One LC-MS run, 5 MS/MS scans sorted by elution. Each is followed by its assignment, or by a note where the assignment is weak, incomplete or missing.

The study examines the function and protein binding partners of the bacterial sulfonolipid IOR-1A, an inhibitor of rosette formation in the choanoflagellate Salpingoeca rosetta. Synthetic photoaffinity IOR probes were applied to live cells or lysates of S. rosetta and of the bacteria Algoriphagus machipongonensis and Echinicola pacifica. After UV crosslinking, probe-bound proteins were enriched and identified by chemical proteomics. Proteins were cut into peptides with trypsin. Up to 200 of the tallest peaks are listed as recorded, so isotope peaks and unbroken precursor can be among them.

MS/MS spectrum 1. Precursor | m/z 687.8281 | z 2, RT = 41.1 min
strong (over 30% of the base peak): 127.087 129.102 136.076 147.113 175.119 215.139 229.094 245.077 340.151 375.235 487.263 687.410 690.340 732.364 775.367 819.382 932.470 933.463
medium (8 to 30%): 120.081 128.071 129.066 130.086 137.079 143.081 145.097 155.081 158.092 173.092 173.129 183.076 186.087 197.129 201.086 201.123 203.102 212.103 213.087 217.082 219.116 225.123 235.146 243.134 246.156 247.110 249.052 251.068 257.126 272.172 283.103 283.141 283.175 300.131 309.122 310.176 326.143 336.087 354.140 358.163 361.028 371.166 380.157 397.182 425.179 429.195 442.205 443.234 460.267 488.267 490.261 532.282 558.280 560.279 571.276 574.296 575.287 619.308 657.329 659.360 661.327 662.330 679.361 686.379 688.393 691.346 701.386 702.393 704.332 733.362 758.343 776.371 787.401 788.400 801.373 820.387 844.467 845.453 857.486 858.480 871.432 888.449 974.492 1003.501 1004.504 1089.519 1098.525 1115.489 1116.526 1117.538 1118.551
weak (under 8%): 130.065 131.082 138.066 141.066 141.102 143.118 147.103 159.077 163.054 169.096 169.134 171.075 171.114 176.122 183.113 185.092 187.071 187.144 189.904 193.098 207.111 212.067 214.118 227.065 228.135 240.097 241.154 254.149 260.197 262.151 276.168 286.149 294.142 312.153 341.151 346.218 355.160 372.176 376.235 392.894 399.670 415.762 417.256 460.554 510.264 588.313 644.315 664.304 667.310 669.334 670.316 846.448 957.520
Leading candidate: EIDELAEDNK[Carbamyl]R, 90%
Ion assignments: y1-NH3 = 158.09, y1 = 175.12, y1 M+1 = 176.12, a2 = 215.14, b2-H2O = 225.12, b2 = 243.13, b3-H2O = 340.15, b3-H2O M+1 = 341.15, y2 = 346.22, b3 = 358.16, internal DELA = 429.20, y3-NH3 = 443.23, y3 = 460.27, y4 = 575.29, y5 = 704.33, y6-NH3 = 758.34, y6 = 775.37, y6 M+1 = 776.37, y7-NH3 = 871.43, y7 = 888.45, y9-NH3 = 1115.49

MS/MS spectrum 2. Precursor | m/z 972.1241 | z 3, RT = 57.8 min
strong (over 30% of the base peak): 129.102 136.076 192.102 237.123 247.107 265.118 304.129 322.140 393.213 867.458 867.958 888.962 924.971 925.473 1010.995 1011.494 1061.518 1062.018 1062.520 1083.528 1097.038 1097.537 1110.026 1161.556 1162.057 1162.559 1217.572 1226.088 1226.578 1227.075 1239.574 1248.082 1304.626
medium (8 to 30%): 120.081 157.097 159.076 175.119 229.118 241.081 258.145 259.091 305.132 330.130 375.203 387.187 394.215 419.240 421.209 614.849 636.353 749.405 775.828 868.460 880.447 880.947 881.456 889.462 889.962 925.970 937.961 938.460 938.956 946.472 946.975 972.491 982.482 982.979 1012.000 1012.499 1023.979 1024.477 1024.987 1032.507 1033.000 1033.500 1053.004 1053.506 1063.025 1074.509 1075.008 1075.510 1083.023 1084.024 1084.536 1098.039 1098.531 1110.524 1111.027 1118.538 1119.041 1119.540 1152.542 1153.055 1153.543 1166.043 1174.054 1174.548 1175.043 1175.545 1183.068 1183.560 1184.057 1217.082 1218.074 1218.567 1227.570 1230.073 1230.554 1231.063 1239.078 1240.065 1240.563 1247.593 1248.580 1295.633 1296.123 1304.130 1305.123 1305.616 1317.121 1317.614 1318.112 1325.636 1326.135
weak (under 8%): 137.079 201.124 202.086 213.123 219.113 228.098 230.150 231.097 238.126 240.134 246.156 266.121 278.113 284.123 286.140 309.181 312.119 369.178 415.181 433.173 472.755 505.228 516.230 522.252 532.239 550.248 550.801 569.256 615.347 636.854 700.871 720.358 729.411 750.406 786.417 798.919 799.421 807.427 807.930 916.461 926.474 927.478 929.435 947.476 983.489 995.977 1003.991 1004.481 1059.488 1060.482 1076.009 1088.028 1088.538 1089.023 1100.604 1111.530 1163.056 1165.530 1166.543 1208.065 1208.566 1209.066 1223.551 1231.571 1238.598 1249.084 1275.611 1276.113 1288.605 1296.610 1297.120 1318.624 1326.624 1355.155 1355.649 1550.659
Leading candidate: YTGVEEATGDDYNVEK[Carbamyl]GVQSGPRPFR, 85%
Ion assignments: F immonium = 120.08, internal GV-CO = 129.10, Y immonium = 136.08, Y immonium M+1 = 137.08, internal GV = 157.10, internal TG = 159.08, y1 = 175.12, internal VE-CO = 201.12, internal VE = 229.12, internal EE-CO = 231.10, a2 = 237.12, a2 M+1 = 238.13, internal TGV-H2O = 240.13, internal EE-H2O = 241.08, b2-H2O = 247.11, internal TGV = 258.15, internal EE = 259.09, b2 = 265.12, b2 M+1 = 266.12, internal YN = 278.11, internal GVE = 286.14, b3-H2O = 304.13, b3-H2O M+1 = 305.13, internal EEA-H2O = 312.12, b3 = 322.14, internal EEA = 330.13, internal TGVE = 387.19, a4 = 393.21, a4 M+1 = 394.22, internal GVEE = 415.18, y3 = 419.24, b4 = 421.21, y8 2+ = 472.76, a5 = 522.25, b5-H2O = 532.24, b5 = 550.25, y10 2+ = 550.80, y11 2+ = 636.35, y11 2+ M+1 = 636.85, y12 2+ = 700.87, y6 = 729.41, y14-NH3 2+ = 798.92, y7-NH3 = 799.42, y14 2+ = 807.43, y14 2+ M+1 = 807.93, y15-NH3 2+ = 880.45, y15-NH3 2+ M+1 = 880.95, y15-NH3 2+ M+2 = 881.46, y15 2+ = 888.96, y15 2+ M+1 = 889.46, y15 2+ M+2 = 889.96, y8-NH3 = 927.48, y16-NH3 2+ = 937.96, y16-NH3 2+ M+1 = 938.46, y16-NH3 2+ M+2 = 938.96, y16 2+ = 946.47, y16 2+ M+1 = 946.98, y16 2+ M+2 = 947.48, y17 2+ = 1003.99, y18-NH3 2+ = 1023.98, y18-NH3 2+ M+1 = 1024.48, y18-NH3 2+ M+2 = 1024.99, y18 2+ = 1032.51, y18 2+ M+1 = 1033.00, y18 2+ M+2 = 1033.50, y19-NH3 2+ = 1074.51, y19-NH3 2+ M+1 = 1075.01, y19-NH3 2+ M+2 = 1075.51, y19-NH3 2+ M+3 = 1076.01, y19 2+ = 1083.02, y19 2+ M+1 = 1083.53, y19 2+ M+2 = 1084.02, y10 = 1100.60, y20-NH3 2+ = 1110.03, y20-NH3 2+ M+1 = 1110.52, y20-NH3 2+ M+2 = 1111.03, y20-NH3 2+ M+3 = 1111.53, y20 2+ = 1118.54, y20 2+ M+1 = 1119.04, y20 2+ M+2 = 1119.54, y21-H2O 2+ = 1174.05, y21-NH3 2+ = 1174.55, y21-NH3 2+ M+1 = 1175.04, y21-NH3 2+ M+2 = 1175.55, y21 2+ = 1183.07, y21 2+ M+1 = 1183.56, y21 2+ M+2 = 1184.06, y22-NH3 2+ = 1239.08, y22-NH3 2+ M+1 = 1239.57, y22 2+ = 1247.59, y24-NH3 2+ = 1317.12, y24-NH3 2+ M+1 = 1317.61, y24-NH3 2+ M+2 = 1318.11, y24-NH3 2+ M+3 = 1318.62, y24 2+ = 1325.64, y24 2+ M+1 = 1326.14

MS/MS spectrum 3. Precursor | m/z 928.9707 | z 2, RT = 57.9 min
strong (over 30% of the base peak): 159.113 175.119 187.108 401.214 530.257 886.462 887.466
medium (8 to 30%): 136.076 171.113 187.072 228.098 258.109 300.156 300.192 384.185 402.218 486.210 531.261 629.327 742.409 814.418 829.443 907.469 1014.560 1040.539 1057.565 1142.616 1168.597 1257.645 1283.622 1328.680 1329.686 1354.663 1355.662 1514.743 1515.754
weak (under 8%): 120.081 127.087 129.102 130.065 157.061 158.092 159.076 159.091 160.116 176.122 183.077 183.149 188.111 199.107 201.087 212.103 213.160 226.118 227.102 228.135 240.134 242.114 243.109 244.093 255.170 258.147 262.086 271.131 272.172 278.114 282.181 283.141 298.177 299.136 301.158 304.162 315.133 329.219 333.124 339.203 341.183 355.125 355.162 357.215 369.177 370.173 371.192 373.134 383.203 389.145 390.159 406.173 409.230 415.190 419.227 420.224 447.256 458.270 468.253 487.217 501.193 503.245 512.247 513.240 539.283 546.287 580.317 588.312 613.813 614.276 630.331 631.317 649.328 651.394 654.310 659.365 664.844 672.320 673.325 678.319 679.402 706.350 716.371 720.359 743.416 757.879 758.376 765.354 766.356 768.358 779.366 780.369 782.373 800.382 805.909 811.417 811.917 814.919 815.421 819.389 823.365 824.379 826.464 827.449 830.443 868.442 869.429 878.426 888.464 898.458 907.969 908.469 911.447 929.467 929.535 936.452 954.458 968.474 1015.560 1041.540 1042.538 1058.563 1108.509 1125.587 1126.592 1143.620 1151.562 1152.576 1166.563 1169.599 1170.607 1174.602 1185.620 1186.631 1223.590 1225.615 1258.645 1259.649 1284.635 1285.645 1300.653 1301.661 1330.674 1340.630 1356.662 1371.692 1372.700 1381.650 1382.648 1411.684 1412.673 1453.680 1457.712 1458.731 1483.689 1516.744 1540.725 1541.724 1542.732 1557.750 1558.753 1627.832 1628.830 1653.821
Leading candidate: SVLGEADQK[Carbamyl]GSLVEPER, 90%
Ion assignments: y1-NH3 = 158.09, internal GE-CO = 159.08, a2 = 159.11, a2 M+1 = 160.12, internal LG = 171.11, y1 = 175.12, y1 M+1 = 176.12, internal EA-H2O = 183.08, internal GE = 187.07, b2 = 187.11, b2 M+1 = 188.11, internal EP-CO = 199.11, internal EA = 201.09, internal VL = 213.16, internal EP = 227.10, internal GSL-H2O = 240.13, internal DQ = 244.09, internal GEA = 258.11, internal GSL = 258.15, b3-H2O = 282.18, internal LGE = 300.16, b3 = 300.19, internal LGE M+1 = 301.16, y2 = 304.16, internal ADQ = 315.13, a4 = 329.22, b4-H2O = 339.20, b4 = 357.22, internal LGEA = 371.19, internal GEAD = 373.13, y3-H2O = 383.20, y3-NH3 = 384.19, y3 = 401.21, y3 M+1 = 402.22, y4-H2O = 512.25, y4 = 530.26, y4 M+1 = 531.26, b6-H2O = 539.28, y5 = 629.33, y5 M+1 = 630.33, b7-H2O = 654.31, b7 = 672.32, b7 M+1 = 673.33, b14-NH3 2+ = 720.36, y6 = 742.41, y6 M+1 = 743.42, b8-H2O = 782.37, b8 = 800.38, y7 = 829.44, y7 M+1 = 830.44, y8 = 886.46, y8 M+1 = 887.47, y8 M+2 = 888.46, b9-NH3 = 954.46, y9-NH3 = 1040.54, y9-NH3 M+1 = 1041.54, y9-NH3 M+2 = 1042.54, y9 = 1057.57, y9 M+1 = 1058.56, y10-NH3 = 1168.60, y10-NH3 M+1 = 1169.60, y10-NH3 M+2 = 1170.61, y10 = 1185.62, y10 M+1 = 1186.63, y11-NH3 = 1283.62, y11-NH3 M+1 = 1284.64, y11-NH3 M+2 = 1285.65, y11 = 1300.65, y11 M+1 = 1301.66, y12-NH3 = 1354.66, y12-NH3 M+1 = 1355.66, y12-NH3 M+2 = 1356.66, y12 = 1371.69, y12 M+1 = 1372.70, y14-NH3 = 1540.73, y14-NH3 M+1 = 1541.72, y14-NH3 M+2 = 1542.73, y14 = 1557.75, y14 M+1 = 1558.75, y15-NH3 = 1653.82

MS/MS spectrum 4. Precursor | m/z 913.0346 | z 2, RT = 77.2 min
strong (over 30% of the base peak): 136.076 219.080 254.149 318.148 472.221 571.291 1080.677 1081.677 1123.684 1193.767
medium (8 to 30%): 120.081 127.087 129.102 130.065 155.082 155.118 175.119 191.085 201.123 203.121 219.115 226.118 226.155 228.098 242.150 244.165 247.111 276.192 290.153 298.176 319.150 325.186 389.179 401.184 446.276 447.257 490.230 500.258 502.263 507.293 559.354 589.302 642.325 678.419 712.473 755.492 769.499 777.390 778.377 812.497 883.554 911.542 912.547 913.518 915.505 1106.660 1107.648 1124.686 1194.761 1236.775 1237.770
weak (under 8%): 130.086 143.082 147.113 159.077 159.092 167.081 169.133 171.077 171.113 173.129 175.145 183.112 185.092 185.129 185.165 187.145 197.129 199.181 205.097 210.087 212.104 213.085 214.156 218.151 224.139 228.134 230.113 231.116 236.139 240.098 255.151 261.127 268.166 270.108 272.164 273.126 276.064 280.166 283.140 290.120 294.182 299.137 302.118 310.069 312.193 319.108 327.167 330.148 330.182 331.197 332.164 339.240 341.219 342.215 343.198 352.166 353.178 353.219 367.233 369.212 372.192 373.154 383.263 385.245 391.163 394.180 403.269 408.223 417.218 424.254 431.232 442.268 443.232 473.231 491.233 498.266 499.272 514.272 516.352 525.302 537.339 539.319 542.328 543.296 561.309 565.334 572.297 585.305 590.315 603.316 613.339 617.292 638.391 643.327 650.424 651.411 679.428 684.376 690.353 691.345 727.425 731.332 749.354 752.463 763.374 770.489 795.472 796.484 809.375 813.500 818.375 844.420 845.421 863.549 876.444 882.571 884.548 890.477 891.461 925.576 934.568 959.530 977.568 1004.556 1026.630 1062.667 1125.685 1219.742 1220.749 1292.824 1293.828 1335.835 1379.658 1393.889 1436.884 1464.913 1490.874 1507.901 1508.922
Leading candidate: unidentified

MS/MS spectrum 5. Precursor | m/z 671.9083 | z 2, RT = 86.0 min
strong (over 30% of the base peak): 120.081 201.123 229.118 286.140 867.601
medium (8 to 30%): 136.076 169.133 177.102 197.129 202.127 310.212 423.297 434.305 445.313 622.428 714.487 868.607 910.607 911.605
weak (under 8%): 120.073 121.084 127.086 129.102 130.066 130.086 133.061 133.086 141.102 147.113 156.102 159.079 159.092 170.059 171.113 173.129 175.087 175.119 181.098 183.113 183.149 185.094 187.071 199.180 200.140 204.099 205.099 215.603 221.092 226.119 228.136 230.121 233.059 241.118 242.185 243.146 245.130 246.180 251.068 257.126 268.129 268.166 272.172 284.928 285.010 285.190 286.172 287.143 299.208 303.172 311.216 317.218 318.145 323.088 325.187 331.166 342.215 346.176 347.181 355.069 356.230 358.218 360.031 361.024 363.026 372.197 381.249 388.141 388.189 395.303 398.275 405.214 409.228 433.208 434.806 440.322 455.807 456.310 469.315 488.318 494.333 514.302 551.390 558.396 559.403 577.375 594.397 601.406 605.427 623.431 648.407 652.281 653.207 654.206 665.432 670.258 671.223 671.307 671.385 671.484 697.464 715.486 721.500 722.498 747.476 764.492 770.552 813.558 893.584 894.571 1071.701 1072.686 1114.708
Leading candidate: DIGFPVLIK[Carbamyl]AVK, 90%
Ion assignments: F immonium = 120.08, F immonium M+1 = 121.08, y1-H2O = 129.10, y1-NH3 = 130.09, y1 = 147.11, internal PV-CO = 169.13, internal IG = 171.11, internal GF-CO = 177.10, internal PV = 197.13, a2 = 201.12, a2 M+1 = 202.13, internal GF = 205.10, b2 = 229.12, b2 M+1 = 230.12, internal K[Carbamyl]A = 243.15, internal FP = 245.13, y2 = 246.18, b3-H2O = 268.13, internal IK[Carbamyl] = 285.19, b3 = 286.14, b3 M+1 = 287.14, y3-H2O = 299.21, internal PVL = 310.21, internal PVL M+1 = 311.22, y3 = 317.22, internal K[Carbamyl]AV = 342.22, internal IK[Carbamyl]A = 356.23, internal LIK[Carbamyl] = 398.28, a4 = 405.21, internal PVLI = 423.30, b4 = 433.21, y8 2+ = 455.81, y8 2+ M+1 = 456.31, internal LIK[Carbamyl]A = 469.32, y4 = 488.32, internal PVLIK[Carbamyl] = 594.40, y5 = 601.41, internal PVLIK[Carbamyl]A = 665.43, y6-NH3 = 697.46, y6 = 714.49, y6 M+1 = 715.49, y7 = 813.56, y8-NH3 = 893.58, y8 = 910.61, y8 M+1 = 911.61